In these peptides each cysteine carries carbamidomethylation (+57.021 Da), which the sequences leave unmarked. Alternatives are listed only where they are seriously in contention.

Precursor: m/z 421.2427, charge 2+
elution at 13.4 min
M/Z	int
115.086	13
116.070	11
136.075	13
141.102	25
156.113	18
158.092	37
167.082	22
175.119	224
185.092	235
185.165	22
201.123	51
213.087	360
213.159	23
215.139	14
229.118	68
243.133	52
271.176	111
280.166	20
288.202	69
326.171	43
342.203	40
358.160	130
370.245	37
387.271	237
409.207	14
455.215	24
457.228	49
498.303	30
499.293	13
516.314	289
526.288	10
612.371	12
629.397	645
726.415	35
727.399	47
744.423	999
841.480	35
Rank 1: PDIDLLR (weak) or DPIDLLR (very weak)
The order of two neighbouring residues is in doubt.
Observed mass: 840.471 Da
Peaks accounted for (top candidate): 158.092 y1-NH3 | 175.119 y1 | 185.092 a2 | 201.123 internal DI-CO | 213.087 b2 | 229.118 internal DI | 271.176 y2-NH3 | 288.202 y2 | 326.171 b3 | 342.203 internal IDL | 457.228 internal DIDL | 498.303 y4-H2O | 516.314 y4 | 612.371 y5-NH3 | 629.397 y5 | 726.415 y6-H2O | 727.399 y6-NH3 | 744.423 y6 | 841.480 parent

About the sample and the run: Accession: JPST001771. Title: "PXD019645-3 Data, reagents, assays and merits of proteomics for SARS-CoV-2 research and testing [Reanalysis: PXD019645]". Sample conditions: material: cells. The protein sample was treated with trypsin for digestion. These spectra were measured on Orbitrap Fusion Lumos.